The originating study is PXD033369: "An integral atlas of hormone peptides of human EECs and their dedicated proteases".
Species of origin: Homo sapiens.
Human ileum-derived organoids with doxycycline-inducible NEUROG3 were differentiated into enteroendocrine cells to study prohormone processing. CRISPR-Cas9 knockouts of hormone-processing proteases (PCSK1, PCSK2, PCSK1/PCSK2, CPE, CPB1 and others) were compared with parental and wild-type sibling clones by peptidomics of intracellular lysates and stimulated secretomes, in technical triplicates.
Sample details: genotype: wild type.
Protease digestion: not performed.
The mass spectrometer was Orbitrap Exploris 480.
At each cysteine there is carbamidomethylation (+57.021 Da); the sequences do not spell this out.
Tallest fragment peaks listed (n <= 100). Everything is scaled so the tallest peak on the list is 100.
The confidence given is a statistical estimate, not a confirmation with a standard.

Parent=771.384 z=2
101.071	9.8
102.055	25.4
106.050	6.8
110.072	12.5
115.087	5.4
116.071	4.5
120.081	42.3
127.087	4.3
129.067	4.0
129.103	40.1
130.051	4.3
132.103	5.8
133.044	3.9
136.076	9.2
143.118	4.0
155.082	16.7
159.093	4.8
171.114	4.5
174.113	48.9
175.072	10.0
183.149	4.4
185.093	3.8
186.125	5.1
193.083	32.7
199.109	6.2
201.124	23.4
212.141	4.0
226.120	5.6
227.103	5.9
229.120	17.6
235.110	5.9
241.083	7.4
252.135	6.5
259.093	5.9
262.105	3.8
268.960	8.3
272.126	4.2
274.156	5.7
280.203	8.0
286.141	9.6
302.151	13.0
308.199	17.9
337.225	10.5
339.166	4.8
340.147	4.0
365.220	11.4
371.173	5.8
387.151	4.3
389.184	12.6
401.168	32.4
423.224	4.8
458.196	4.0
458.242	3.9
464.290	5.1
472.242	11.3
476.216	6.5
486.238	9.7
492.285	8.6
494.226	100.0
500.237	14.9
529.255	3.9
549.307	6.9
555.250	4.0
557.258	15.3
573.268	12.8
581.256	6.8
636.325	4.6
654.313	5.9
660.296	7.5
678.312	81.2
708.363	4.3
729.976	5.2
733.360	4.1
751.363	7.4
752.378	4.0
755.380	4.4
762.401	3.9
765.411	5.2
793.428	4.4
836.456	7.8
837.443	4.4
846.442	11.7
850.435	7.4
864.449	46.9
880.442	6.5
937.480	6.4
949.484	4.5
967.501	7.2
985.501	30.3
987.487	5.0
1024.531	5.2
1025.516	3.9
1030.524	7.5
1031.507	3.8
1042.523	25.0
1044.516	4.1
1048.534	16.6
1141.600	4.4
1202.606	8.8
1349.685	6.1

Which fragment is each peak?
106.05 y1 +S; 193.08 y2 +S; 340.15 y3 +F; 494.23 y5 +PG; 581.26 y6 +S; 678.31 y7 +P; 985.50 y10 +PPI; 1042.52 y11 +G; 1141.60 y12 +V; 229.12 b2 +DL; 286.14 b3 +G; 401.17 b4 +D; 500.24 b5 +V; 557.26 b6 +G; 654.31 b7 +P; 751.36 b8 +P; 864.45 b9 +I; 1048.53 b11 +PS; 1202.61 b13 +PG; 1349.69 b14 +F; 175.07 y2-H2O; 476.22 y5-H2O; 660.30 y7-H2O; 733.36 b8-H2O; 846.44 b9-H2O; 1030.52 b11-H2O; 201.12 a2; 472.24 a5; 836.46 a9; 127.09 int. GP-CO; 143.12 int. LG-CO; 155.08 int. GP; 171.11 int. LG; 185.09 int. PS; 235.11 int. FS; 252.14 int. GPP; 272.13 int. GDV; 302.15 int. PGF; 308.20 int. PPI; 339.17 int. PSPG; 365.22 int. GPPI; 389.18 int. SPGF; 486.24 int. PSPGF; 492.29 int. PPIPS; 549.31 int. PIPSPG; 573.27 int. PSPGFS; 120.08 imm(F)

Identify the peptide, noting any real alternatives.
DLGDVGPPIPSPGFSS (99%)

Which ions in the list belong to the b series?
b2, b3, b4, b5, b6, b7, b8, b9, b11, b13 and b14.

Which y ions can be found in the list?
y1, y2, y3, y5, y6, y7, y10, y11 and y12.

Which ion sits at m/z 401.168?
The peak at m/z 401.168 is b4: the first 4 residues (DLGD), charge 1+.